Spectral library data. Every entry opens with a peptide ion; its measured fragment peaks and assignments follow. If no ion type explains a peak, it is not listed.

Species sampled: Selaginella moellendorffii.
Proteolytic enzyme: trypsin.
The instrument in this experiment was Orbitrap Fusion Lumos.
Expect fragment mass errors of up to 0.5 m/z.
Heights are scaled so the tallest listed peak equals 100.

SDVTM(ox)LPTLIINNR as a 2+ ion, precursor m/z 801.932
(403.29 12) y3 or b4 / (516.36 30) y4
(629.53 15) y5 / (645.50 21) b6-18
(651.52 15) y11^2+ / (663.42 36) b6
(725.63 13) y6-17 / (792.99 34) precursor-18^2+
(861.39 12) b8 / (940.77 100) y8
(941.87 37) y8 13C / (956.68 16) b9-18
(974.83 15) b9 / (1053.90 24) y9
(1054.92 12) y9 13C / (1087.86 27) b10
(1088.89 13) b10 13C / (1200.91 17) y10 or b11
Chance of being right: 98%

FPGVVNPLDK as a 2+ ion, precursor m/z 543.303
(302.19 3) b3 / (373.32 10) a4
(401.36 8) b4 / (402.37 2) b4 13C
(469.99 100) y9^2+ / (472.52 9) y4
(473.48 1) y4 13C / (500.42 6) b5
(534.24 9) precursor-18^2+ / (586.51 10) y5
(587.47 2) y5 13C / (614.47 3) b6
(685.55 45) y6 / (686.54 14) y6 13C
(784.70 4) y7 / (785.67 2) y7 13C
(841.67 45) y8 / (842.63 19) y8 13C
(938.73 5) y9 / (939.66 8) b9
(940.75 4) b9 13C
Chance of being right: 99%

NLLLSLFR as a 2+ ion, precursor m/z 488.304
(200.23 13) a2 / (228.17 15) b2
(322.32 11) y2 / (341.32 37) b3
(431.43 7) y7^2+ / (435.42 12) y3
(454.47 23) b4 / (479.56 34) precursor-18^2+
(522.43 52) y4 / (635.54 93) y5
(636.61 36) y5 13C / (748.63 100) y6
(749.64 38) y6 13C
Chance of being right: 99%

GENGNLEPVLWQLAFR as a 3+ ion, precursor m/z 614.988
(322.23 37) y2 / (393.35 42) y3
(410.96 13) y6^2+ / (467.45 35) y7^2+
(506.46 66) y4 / (507.65 17) y4 13C
(512.47 14) b10^2+ / (565.57 100) y9^2+
(585.42 24) b6 / (596.51 38) b11-18^2+
(605.50 68) b11^2+ / (630.32 25) y10^2+
(634.53 58) y5 / (635.51 15) y5 13C
(669.40 28) b12^2+ / (714.59 30) b7
(726.27 64) b13^2+ / (761.77 50) b14^2+
(771.93 9) y13^2+ / (820.66 45) y6
(821.66 27) y6 13C / (829.22 14) y14^2+
(835.22 38) b15^2+ / (893.64 10) y15^2+
(910.64 37) b9 / (1023.84 31) b10
(1024.68 12) b10 13C
Chance of being right: 99%